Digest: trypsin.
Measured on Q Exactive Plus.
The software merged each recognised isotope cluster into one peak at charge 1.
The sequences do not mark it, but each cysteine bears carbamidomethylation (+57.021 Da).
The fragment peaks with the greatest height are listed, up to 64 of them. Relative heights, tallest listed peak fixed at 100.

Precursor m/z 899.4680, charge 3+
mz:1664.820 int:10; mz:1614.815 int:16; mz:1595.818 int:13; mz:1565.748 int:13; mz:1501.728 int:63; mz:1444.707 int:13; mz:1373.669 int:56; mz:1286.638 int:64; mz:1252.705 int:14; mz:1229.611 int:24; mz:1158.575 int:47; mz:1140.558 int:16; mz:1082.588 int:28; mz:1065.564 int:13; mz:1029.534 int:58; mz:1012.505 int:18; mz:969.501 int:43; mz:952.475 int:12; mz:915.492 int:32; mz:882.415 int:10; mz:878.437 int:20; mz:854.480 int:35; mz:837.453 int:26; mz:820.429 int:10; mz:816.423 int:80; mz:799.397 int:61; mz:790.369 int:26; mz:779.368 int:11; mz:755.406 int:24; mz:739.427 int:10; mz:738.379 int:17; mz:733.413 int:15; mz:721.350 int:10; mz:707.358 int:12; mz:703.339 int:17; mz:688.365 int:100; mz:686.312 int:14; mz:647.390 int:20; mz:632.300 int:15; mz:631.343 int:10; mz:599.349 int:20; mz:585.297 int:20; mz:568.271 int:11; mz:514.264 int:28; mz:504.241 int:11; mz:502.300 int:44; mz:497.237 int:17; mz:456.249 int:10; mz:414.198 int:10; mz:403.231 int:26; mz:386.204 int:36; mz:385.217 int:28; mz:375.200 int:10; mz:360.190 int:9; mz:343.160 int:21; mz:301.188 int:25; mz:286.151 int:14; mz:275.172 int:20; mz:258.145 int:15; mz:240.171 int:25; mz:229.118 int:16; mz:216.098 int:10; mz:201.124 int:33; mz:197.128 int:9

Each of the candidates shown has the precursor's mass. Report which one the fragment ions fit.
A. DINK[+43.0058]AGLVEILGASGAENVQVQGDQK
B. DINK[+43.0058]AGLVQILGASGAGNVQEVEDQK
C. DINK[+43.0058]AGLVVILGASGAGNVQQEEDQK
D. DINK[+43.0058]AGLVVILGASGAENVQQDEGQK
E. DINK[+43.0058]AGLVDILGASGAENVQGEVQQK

E
b and y ions that find a matching peak: 7 for A, 7 for B, 7 for C, 7 for D and 23 for E.

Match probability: 90%
Assignments: 275.172 [y2]; 403.231 [y3]; 502.300 [y4]; 631.343 [y5]; 688.365 [y6]; 816.423 [y7]; 915.492 [y8]; 1029.534 [y9]; 1158.575 [y10]; 1229.611 [y11]; 1286.638 [y12]; 1373.669 [y13]; 1444.707 [y14]; 1501.728 [y15]; 1614.815 [y16]; 229.118 [b2]; 343.160 [b3]; 514.264 [b4]; 585.297 [b5]; 755.406 [b7]; 854.480 [b8]; 969.501 [b9]; 1082.588 [b10]; 258.145 [y2-NH3]; 385.217 [y3-H2O]; 386.204 [y3-NH3]; 799.397 [y7-NH3]; 1012.505 [y9-NH3]; 1140.558 [y10-H2O]; 497.237 [b4-NH3]; 568.271 [b5-NH3]; 738.379 [b7-NH3]; 837.453 [b8-NH3]; 952.475 [b9-NH3]; 1065.564 [b10-NH3]; 201.124 [a2]; 216.098 [GAS internal]; 286.151 [NK[+43.0058] internal]; 414.198 [AENV internal]